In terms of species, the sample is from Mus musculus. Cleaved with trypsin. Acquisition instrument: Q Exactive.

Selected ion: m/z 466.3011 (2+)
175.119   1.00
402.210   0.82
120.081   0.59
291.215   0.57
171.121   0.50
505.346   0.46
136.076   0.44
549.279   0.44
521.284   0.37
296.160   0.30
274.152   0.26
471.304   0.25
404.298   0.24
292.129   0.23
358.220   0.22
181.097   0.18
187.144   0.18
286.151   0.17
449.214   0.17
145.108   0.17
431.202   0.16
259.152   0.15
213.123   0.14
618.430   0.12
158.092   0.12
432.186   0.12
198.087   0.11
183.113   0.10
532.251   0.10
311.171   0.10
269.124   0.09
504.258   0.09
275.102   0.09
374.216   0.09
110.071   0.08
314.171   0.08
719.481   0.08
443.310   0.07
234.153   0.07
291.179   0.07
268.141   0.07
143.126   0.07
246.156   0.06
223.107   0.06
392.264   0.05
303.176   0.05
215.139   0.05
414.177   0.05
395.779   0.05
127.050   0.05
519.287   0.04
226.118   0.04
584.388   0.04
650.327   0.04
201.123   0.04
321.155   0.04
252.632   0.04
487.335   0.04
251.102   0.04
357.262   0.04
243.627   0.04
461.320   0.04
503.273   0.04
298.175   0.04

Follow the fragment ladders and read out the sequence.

The precursor at m/z 466.3011, charge 2+, has a neutral mass of 930.588 Da.

y series, reading in from the C-terminus, initial value water plus a proton (19.018):
y1 291.215: +272.197 = K(+144.10)
y2 404.298: +113.083 = L/I
y3 505.346: +101.048 = T
y4 618.430: +113.084 = L/I
y5 719.481: +101.051 = T
Step from the last y ion to MH+: 212.11 = residues left unassigned

Series: b; read from: N-terminus; start: a proton (1.007):
b(n) 213.123: +212.116 = residues left unassigned
b(n) 314.171: +101.048 = T

From these steps alone: [gap 212.116]TLTLK[iTRAQ4plex]. Each L may be isoleucine.

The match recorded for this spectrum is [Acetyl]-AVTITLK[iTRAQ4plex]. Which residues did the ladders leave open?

The gap of 212.116 is [Acetyl]-AV, calculated 212.116.
Peptide mass: 930.587 Da (calculated).

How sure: 99%
Identified fragments: 145.11 -> tag ion, 213.12 -> b(2), 291.22 -> y(1), 296.16 -> b(3)-H2O, 314.17 -> b(3), 404.30 -> y(2), 487.34 -> y(3)-H2O, 505.35 -> y(3), 618.43 -> y(4), 719.48 -> y(5)